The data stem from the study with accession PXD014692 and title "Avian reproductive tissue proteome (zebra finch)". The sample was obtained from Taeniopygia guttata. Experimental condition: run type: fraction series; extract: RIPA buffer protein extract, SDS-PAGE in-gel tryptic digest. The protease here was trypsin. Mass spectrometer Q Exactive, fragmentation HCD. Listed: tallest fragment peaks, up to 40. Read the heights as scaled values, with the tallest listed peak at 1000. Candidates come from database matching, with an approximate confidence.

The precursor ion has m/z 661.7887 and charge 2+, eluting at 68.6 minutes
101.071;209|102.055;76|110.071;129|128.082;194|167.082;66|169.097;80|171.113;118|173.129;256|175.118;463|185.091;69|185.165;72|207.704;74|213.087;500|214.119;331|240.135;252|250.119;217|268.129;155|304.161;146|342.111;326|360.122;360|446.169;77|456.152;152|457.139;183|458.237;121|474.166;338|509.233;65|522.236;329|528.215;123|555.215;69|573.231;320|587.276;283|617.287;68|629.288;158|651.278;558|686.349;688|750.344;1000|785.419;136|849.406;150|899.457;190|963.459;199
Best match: [+42.0106]-EGMNVVEAM[+15.9949]ER
Reliability: uncertain
Neutral mass: 1321.563 Da
Marked peaks:
mz,ion
102.055,imm(E)
175.118,y1
214.119,int. NV
304.161,y2
342.111,b3-H2O
360.122,b3
446.169,a4
456.152,b4-H2O
457.139,b4-NH3
458.237,y4-CH4SO
474.166,b4
522.236,y4
555.215,b5-H2O
573.231,b5
587.276,y5-CH4SO
651.278,y5
686.349,y6-CH4SO
750.344,y6
785.419,y7-CH4SO
849.406,y7
899.457,y8-CH4SO
963.459,y8